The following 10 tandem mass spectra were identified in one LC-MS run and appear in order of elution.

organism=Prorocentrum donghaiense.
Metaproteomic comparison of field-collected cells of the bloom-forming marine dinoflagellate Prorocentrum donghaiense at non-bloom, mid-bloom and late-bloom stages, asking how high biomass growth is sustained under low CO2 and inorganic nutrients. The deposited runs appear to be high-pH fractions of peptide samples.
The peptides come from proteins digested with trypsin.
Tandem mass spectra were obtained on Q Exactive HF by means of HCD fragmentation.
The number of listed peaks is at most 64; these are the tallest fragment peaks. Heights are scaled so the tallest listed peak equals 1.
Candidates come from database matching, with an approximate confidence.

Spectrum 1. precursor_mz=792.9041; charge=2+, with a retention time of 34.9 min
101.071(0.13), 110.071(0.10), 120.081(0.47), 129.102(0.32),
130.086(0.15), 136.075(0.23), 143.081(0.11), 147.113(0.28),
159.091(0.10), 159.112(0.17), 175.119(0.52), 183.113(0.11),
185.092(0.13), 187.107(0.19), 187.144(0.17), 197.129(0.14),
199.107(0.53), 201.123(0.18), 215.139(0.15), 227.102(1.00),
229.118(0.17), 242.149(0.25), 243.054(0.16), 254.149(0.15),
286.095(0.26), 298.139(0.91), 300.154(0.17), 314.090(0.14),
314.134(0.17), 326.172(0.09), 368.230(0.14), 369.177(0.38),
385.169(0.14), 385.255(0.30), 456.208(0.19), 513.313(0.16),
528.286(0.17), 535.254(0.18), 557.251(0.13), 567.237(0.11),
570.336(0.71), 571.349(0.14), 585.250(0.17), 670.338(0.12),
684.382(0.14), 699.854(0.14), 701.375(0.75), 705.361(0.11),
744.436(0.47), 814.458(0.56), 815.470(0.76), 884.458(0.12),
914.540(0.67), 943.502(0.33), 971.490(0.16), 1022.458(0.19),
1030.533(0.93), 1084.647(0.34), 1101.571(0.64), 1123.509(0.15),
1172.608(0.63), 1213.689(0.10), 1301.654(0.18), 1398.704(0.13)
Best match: VSPEAAGE[Methyl]IM[Oxidation]GGAPIR
Match confidence: strong, 85%
Not ruled out: none close
Monoisotopic mass: 1583.7977 Da; Precursor error: -2.6 ppm; Precursor neutral mass: 1583.794 Da
Peak assignments:
175.119 → y1
385.255 → y3
513.313 → y5
570.336 → y6
1030.533 → y10
1101.571 → y11
1172.608 → y12
1301.654 → y13
1398.704 → y14
699.854 → y14^2
187.107 → b2
368.230 → y3-17
159.112 → a2
298.139 → internal PEA
314.134 → internal SPE
369.177 → internal PEAA
385.169 → internal SPEA

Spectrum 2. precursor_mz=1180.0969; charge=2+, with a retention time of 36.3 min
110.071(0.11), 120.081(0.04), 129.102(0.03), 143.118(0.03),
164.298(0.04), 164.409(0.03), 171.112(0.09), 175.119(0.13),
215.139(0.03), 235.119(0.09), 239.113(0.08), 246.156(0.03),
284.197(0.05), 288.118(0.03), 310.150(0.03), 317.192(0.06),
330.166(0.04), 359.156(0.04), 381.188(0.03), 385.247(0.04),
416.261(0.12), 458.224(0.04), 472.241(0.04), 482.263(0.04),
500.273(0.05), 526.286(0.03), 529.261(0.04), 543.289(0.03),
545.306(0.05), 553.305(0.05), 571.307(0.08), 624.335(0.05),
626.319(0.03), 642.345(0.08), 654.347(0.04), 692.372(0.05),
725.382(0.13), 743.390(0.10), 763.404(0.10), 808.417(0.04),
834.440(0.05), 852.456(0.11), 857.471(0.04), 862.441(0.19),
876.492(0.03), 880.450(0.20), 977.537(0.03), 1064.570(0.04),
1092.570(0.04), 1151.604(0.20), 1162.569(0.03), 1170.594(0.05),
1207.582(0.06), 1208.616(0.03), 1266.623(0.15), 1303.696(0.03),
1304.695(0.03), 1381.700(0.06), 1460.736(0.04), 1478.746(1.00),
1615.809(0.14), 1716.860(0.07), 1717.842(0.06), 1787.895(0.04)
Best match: TTVVDAATHPVDSSTIAFEVAAR via the M+1 peak
Match confidence: very strong, 99%
Not ruled out: none close
Monoisotopic mass: 2357.1863 Da; Precursor neutral mass: 2358.179 Da (M+1 peak)
Peak assignments:
175.119 → y1
246.156 → y2
317.192 → y3
416.261 → y4
545.306 → y5
692.372 → y6
763.404 → y7
876.492 → y8
977.537 → y9
1064.570 → y10
1151.604 → y11
1266.623 → y12
1092.570 → b11
1170.594 → precursor-18^2
310.150 → internal ATH
359.156 → internal DAAT
381.188 → internal AATH
110.071 → imm H
120.081 → imm F

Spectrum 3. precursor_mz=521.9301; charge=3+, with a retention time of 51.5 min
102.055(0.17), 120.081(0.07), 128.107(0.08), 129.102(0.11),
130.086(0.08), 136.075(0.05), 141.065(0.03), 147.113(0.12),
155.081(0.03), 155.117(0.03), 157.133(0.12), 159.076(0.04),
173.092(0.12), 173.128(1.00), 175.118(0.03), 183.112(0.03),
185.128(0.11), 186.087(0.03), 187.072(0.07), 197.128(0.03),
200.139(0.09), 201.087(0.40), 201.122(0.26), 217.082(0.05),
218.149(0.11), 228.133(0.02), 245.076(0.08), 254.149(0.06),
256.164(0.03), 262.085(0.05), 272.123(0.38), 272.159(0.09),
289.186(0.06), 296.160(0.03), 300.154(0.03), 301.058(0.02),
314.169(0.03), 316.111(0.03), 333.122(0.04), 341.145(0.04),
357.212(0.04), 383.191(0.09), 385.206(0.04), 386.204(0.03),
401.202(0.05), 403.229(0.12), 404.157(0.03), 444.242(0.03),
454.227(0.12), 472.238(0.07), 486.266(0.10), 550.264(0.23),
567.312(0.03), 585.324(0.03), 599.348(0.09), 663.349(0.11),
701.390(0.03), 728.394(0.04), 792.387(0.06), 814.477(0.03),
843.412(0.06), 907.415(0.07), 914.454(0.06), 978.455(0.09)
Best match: SIAEALADEIM[Oxidation]NAAK via the M+1 peak
Match confidence: very strong, 99%
Not ruled out: none close
Monoisotopic mass: 1561.7658 Da; Precursor neutral mass: 1562.768 Da (M+1 peak)
Peak assignments:
147.113 → y1
218.149 → y2
289.186 → y3
403.229 → y4
550.264 → y5
663.349 → y6
792.387 → y7
907.415 → y8
978.455 → y9
201.122 → b2
272.159 → b3
401.202 → b4
472.238 → b5
585.324 → b6
129.102 → y1-18
130.086 → y1-17
200.139 → y2-18
386.204 → y4-17
486.266 → y5-64
599.348 → y6-64
728.394 → y7-64
914.454 → y9-64
183.112 → b2-18
254.149 → b3-18
383.191 → b4-18
454.227 → b5-18
567.312 → b6-18
173.128 → a2
444.242 → a5
157.133 → internal IA-28
159.076 → internal AD-28
173.092 → internal AE-28
185.128 → internal IA
186.087 → internal NA
187.072 → internal AD
201.087 → internal AE
217.082 → internal DE-28
245.076 → internal DE
256.164 → internal ALA
262.085 → internal M[Oxidation]N
272.123 → internal AEA
296.160 → internal IAE-18
300.154 → internal LAD
314.169 → internal IAE
316.111 → internal ADE
333.122 → internal M[Oxidation]NA
385.206 → internal IAEA
404.157 → internal M[Oxidation]NAA
102.055 → imm E

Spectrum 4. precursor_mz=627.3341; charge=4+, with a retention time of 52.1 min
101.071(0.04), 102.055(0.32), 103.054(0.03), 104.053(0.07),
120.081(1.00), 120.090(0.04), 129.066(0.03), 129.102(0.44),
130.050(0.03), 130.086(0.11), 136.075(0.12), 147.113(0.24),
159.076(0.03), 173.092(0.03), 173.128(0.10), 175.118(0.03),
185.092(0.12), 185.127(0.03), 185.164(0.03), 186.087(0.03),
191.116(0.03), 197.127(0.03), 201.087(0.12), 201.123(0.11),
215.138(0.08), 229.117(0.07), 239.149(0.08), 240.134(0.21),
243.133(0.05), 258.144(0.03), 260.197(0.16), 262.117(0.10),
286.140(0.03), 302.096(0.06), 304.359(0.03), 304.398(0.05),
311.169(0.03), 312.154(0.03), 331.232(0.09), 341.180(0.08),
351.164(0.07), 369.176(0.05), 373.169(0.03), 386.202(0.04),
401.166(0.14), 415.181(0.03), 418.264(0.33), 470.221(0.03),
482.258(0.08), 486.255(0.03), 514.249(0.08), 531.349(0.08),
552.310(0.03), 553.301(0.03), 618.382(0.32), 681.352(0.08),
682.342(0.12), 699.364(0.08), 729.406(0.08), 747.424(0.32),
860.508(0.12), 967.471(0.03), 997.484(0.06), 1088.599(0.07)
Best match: QKELAEFNAEEKDLLESISALK via the M+1 peak
Match confidence: very strong, 98%
Not ruled out: none close
Monoisotopic mass: 2504.3010 Da; Precursor neutral mass: 2505.307 Da (M+1 peak)
Peak assignments:
147.113 → y1
260.197 → y2
331.232 → y3
418.264 → y4
531.349 → y5
618.382 → y6
747.424 → y7
860.508 → y8
386.202 → b3
699.364 → b6
129.102 → y1-18
130.086 → y1-17
201.123 → y4-17^2
729.406 → y7-18
239.149 → b2-18
240.134 → b2-17
120.081 → b2-18^2
369.176 → b3-17
185.092 → b3-17^2
482.258 → b4-17
552.310 → b5-18
553.301 → b5-17
681.352 → b6-18
682.342 → b6-17
341.180 → b6-18^2
101.071 → a1
159.076 → internal SA
173.092 → internal AE-28
185.127 → internal LA
186.087 → internal NA
201.087 → internal AE
215.138 → internal EL-28
229.117 → internal DL
243.133 → internal EL
258.144 → internal KE
262.117 → internal FN
373.169 → internal EKD
486.255 → internal EKDL
102.055 → imm E

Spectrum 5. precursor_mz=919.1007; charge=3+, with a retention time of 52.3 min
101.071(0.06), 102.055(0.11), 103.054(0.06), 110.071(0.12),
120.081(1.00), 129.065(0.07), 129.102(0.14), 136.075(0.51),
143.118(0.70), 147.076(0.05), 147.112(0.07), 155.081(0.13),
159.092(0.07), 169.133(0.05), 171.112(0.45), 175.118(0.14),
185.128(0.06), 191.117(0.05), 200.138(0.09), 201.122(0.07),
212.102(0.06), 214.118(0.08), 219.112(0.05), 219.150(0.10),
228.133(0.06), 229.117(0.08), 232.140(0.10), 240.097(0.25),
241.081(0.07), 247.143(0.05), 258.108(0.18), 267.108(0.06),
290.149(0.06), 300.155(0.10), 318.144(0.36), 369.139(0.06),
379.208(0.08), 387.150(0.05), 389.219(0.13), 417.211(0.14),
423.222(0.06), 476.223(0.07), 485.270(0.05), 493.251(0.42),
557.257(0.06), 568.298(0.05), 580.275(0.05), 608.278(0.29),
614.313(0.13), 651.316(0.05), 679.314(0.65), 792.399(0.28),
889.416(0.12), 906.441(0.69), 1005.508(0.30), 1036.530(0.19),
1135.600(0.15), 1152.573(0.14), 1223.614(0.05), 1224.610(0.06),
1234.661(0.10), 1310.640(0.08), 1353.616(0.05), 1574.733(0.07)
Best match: AVEQEEGGIHETYSAFVNLADNFGR via the M+2 peak
Match confidence: very strong, 99%
Not ruled out: none close
Monoisotopic mass: 2752.2729 Da; Precursor neutral mass: 2754.280 Da (M+2 peak)
Peak assignments:
175.118 → y1
232.140 → y2
379.208 → y3
493.251 → y4
608.278 → y5
679.314 → y6
792.399 → y7
906.441 → y8
1005.508 → y9
1152.573 → y10
1223.614 → y11
1310.640 → y12
171.112 → b2
300.155 → b3
557.257 → b5
476.223 → y4-17
889.416 → y8-17
143.118 → a2
185.128 → internal LA
191.117 → internal AF-28
200.138 → internal NL-28
201.122 → internal VE-28
214.118 → internal VN
219.112 → internal AF
219.150 → internal FV-28
228.133 → internal NL
229.117 → internal VE
240.097 → internal EQ-18
247.143 → internal FV
258.108 → internal EQ
267.108 → internal HE
369.139 → internal EQE-18
387.150 → internal EQE
101.071 → imm Q
102.055 → imm E
110.071 → imm H
120.081 → imm F
136.075 → imm Y
1224.610 → y11 isotope

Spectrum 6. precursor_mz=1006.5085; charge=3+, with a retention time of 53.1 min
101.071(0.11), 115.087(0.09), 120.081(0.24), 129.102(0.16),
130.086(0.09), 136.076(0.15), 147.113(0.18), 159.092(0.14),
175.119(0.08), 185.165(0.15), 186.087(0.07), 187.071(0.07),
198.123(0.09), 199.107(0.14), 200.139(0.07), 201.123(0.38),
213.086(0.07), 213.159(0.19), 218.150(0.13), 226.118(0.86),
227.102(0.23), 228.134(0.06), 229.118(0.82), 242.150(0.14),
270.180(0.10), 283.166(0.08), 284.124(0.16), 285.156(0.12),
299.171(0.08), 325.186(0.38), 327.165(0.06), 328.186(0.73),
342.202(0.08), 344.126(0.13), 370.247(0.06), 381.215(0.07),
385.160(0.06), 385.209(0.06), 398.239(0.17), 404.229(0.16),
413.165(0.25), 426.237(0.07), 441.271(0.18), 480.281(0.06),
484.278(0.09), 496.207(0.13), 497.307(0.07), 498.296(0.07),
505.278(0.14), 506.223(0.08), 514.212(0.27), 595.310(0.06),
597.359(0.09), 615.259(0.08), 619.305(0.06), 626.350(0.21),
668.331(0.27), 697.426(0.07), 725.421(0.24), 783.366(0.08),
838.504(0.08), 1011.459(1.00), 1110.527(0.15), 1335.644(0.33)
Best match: DLVLQGVIVETPEGETPQVPMDYTWAK via the M+2 peak
Match confidence: very strong, 98%
Not ruled out: none close
Monoisotopic mass: 3014.4947 Da; Precursor neutral mass: 3016.504 Da (M+2 peak)
Peak assignments:
147.113 → y1
218.150 → y2
404.229 → y3
505.278 → y4
783.366 → y6
1011.459 → y8
1110.527 → y9
1335.644 → y11
229.118 → b2
328.186 → b3
441.271 → b4
626.350 → b6
725.421 → b7
838.504 → b8
129.102 → y1-18
130.086 → y1-17
200.139 → y2-18
201.123 → a2
697.426 → a7
185.165 → internal LV-28
186.087 → internal QG
187.071 → internal EG
198.123 → internal PQ-28
199.107 → internal TP
213.159 → internal LV
226.118 → internal PQ
227.102 → internal PE
228.134 → internal QV
242.150 → internal LQ
270.180 → internal GVI
284.124 → internal PEG
285.156 → internal QGV
299.171 → internal LQG
325.186 → internal PQV
327.165 → internal TPQ
342.202 → internal IVE
344.126 → internal PMD
398.239 → internal VLQG
413.165 → internal PEGE
426.237 → internal TPQV
514.212 → internal PEGET
101.071 → imm Q
136.076 → imm Y
159.092 → imm W

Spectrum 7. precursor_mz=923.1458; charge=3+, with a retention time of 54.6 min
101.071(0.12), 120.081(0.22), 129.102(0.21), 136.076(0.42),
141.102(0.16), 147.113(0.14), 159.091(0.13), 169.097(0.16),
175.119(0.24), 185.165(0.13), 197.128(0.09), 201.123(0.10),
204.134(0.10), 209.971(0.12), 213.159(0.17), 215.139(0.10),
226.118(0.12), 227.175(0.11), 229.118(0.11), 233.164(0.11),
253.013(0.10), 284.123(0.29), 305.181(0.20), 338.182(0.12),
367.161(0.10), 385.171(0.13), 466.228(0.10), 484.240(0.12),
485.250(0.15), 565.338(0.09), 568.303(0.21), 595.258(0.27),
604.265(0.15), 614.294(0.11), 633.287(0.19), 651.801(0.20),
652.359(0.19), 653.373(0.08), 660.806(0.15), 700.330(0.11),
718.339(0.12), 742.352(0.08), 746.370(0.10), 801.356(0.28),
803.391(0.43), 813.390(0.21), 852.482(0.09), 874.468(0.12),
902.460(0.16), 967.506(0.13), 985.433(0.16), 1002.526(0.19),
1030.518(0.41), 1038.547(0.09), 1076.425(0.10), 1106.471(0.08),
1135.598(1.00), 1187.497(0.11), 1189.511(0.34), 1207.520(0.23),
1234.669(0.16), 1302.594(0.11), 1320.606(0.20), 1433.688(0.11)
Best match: IDNPDAHDDLTILVVPADTVSFITGK via the M+1 peak
Match confidence: very strong, 99%
Not ruled out: none close
Monoisotopic mass: 2765.4123 Da; Precursor neutral mass: 2766.416 Da (M+1 peak)
Peak assignments:
147.113 → y1
204.134 → y2
305.181 → y3
565.338 → y5
652.359 → y6
852.482 → y8
967.506 → y9
1038.547 → y10
1135.598 → y11
568.303 → y11^2
1234.669 → y12
229.118 → b2
1106.471 → b10
1207.520 → b11
604.265 → b11^2
1320.606 → b12
660.806 → b12^2
1433.688 → b13
129.102 → y1-18
1189.511 → b11-18
595.258 → b11-18^2
1302.594 → b12-18
651.801 → b12-18^2
201.123 → a2
141.102 → internal PA-28
169.097 → internal PA
185.165 → internal LV-28
197.128 → internal VP
213.159 → internal LV
215.139 → internal LT
227.175 → internal IL
284.123 → internal PDA
385.171 → internal PADT
484.240 → internal PADTV
120.081 → imm F

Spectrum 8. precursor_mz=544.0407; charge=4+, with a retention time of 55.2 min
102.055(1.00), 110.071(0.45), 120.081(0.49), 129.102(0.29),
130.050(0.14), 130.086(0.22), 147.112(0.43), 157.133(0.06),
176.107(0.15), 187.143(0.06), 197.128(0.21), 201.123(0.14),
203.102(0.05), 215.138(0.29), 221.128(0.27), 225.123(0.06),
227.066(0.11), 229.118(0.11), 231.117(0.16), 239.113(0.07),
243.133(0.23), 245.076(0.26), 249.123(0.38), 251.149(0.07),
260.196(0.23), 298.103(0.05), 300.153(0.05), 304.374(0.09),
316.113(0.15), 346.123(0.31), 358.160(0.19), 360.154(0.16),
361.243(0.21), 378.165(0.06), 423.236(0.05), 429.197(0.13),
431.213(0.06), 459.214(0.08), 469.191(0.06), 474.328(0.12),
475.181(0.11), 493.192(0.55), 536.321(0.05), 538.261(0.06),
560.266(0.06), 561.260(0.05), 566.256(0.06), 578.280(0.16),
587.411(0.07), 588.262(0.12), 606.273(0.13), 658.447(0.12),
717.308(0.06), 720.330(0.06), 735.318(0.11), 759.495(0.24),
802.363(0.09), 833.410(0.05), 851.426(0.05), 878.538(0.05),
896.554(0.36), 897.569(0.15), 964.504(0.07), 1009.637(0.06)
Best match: FTEDIELEDAIHTAILTLK via the M+1 peak
Match confidence: very strong, 99%
Not ruled out: none close
Monoisotopic mass: 2171.1362 Da; Precursor neutral mass: 2172.134 Da (M+1 peak)
Peak assignments:
147.112 → y1
260.196 → y2
361.243 → y3
474.328 → y4
587.411 → y5
658.447 → y6
759.495 → y7
896.554 → y8
1009.637 → y9
249.123 → b2
378.165 → b3
493.192 → b4
606.273 → b5
735.318 → b6
129.102 → y1-18
130.086 → y1-17
878.538 → y8-18
360.154 → b3-18
475.181 → b4-18
588.262 → b5-18
717.308 → b6-18
221.128 → a2
578.280 → a5
187.143 → internal LT-28
197.128 → internal LT-18
201.123 → internal DI-28
215.138 → internal LT
225.123 → internal IE-18
227.066 → internal ED-18
229.118 → internal DI
239.113 → internal HT
243.133 → internal IE
245.076 → internal ED
251.149 → internal IH
298.103 → internal EDA-18
300.153 → internal DAI
316.113 → internal EDA
346.123 → internal TED
358.160 → internal EDI
423.236 → internal AIHT
429.197 → internal LEDA
102.055 → imm E
110.071 → imm H
120.081 → imm F

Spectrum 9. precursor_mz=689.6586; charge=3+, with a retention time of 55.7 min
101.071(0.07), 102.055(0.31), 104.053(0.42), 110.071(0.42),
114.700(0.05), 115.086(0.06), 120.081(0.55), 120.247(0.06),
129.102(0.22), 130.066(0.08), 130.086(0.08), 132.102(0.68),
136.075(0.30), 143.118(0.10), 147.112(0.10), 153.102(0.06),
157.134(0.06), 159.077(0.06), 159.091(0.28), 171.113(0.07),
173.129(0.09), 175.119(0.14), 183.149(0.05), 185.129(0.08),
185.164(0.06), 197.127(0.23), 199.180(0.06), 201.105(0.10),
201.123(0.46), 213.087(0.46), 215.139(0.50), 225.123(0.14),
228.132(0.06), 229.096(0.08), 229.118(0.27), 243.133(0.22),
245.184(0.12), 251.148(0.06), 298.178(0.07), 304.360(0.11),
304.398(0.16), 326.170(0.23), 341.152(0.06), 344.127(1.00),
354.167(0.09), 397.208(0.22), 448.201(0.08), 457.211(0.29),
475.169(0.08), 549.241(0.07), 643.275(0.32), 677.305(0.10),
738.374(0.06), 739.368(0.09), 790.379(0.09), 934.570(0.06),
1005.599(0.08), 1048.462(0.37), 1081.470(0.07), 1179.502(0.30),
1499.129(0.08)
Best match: FYHTQIEEMPMDIADLI via the M+1 peak
Match confidence: very strong, 99%
Not ruled out: none close
Monoisotopic mass: 2064.9537 Da; Precursor neutral mass: 2065.954 Da (M+1 peak)
Peak assignments:
132.102 → y1
245.184 → y2
448.201 → b3
549.241 → b4
677.305 → b5
790.379 → b6
1048.462 → b8
1179.502 → b9
344.127 → internal PMD
457.211 → internal PMDI
643.275 → internal PMDIAD
101.071 → imm Q
102.055 → imm E
104.053 → imm M
110.071 → imm H
120.081 → imm F
136.075 → imm Y

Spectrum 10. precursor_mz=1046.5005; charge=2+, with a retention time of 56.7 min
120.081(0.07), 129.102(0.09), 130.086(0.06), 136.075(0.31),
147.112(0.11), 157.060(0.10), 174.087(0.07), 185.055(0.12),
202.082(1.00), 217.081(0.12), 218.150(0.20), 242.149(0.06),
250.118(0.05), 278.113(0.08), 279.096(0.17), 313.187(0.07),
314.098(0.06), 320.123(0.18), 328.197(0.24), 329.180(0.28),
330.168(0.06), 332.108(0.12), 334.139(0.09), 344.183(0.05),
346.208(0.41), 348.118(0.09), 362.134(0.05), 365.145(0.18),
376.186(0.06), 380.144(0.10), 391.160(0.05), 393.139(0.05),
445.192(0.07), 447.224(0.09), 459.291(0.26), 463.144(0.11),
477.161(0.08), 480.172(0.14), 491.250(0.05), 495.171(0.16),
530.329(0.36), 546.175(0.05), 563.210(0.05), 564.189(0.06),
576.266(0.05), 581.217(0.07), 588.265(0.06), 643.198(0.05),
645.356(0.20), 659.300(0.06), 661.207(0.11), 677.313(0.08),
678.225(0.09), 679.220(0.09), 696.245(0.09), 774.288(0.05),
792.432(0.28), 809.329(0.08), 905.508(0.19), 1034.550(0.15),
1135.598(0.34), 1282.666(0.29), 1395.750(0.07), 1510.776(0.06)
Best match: SNYDTDLFTEIFDAIQAK via the M+1 peak
Match confidence: very strong, 99%
Not ruled out: none close
Monoisotopic mass: 2089.9844 Da; Precursor neutral mass: 2090.986 Da (M+1 peak)
Peak assignments:
147.112 → y1
218.150 → y2
346.208 → y3
459.291 → y4
530.329 → y5
645.356 → y6
905.508 → y8
1034.550 → y9
1135.598 → y10
1282.666 → y11
1395.750 → y12
1510.776 → y13
202.082 → b2
365.145 → b3
480.172 → b4
581.217 → b5
696.245 → b6
809.329 → b7
129.102 → y1-18
130.086 → y1-17
328.197 → y3-18
329.180 → y3-17
185.055 → b2-17
348.118 → b3-17
463.144 → b4-17
563.210 → b5-18
564.189 → b5-17
679.220 → b6-17
174.087 → a2
217.081 → internal DT
242.149 → internal IQ
250.118 → internal NY-28
278.113 → internal NY
279.096 → internal YD
313.187 → internal AIQ
314.098 → internal DTD-18
330.168 → internal TDL
332.108 → internal DTD
334.139 → internal FDA
344.183 → internal TEI
362.134 → internal YDT-18
376.186 → internal DLF
380.144 → internal YDT
393.139 → internal NYD
445.192 → internal DTDL
447.224 → internal IFDA
491.250 → internal LFTE
495.171 → internal YDTD
120.081 → imm F
136.075 → imm Y